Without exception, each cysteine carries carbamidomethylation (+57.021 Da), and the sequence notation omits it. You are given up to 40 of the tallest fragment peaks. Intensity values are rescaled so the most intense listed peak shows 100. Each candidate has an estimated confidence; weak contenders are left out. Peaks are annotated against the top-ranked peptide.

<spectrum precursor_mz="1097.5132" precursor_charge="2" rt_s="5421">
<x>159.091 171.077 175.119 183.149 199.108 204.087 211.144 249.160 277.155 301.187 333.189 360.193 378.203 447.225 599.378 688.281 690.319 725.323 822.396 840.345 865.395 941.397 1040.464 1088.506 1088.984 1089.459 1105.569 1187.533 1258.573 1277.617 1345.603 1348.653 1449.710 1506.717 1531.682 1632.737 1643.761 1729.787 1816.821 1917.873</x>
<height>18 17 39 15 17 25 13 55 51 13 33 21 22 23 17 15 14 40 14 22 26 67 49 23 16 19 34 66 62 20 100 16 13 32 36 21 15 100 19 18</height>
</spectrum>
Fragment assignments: 159.091 is imm(W) | 175.119 is y1 | 199.108 is int. PT | 249.160 is a2 | 277.155 is b2 | 333.189 is y3 | 360.193 is b3-H2O | 378.203 is b3 | 447.225 is b4-H2O | 725.323 is y6 | 840.345 is y7 | 865.395 is y15 2+ | 941.397 is y8 | 1040.464 is y9 | 1088.506 is prec-H2O 2+ | 1187.533 is y10 | 1258.573 is y11 | 1345.603 is y12 | 1531.682 is y13 | 1632.737 is y14 | 1643.761 is b15 | 1729.787 is y15 | 1816.821 is y16 | 1917.873 is y17
Leading candidate: IYTSPTWSAFVTDSSW(diox)SAR (prob. 85%)
Modifications: dioxidation on W16
Calculated monoisotopic mass: 2193.0015 Da
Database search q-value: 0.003
Species: Homo sapiens
Stretches of unproven order: I1-Y2, S17-A18

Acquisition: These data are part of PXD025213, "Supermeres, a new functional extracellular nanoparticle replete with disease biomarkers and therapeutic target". Species: Homo sapiens. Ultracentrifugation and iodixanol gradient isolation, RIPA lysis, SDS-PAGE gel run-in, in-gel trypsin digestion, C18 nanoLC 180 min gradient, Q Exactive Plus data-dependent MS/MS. Digestion of the proteins employed trypsin. MS/MS on Q Exactive Plus, fragmentation by HCD.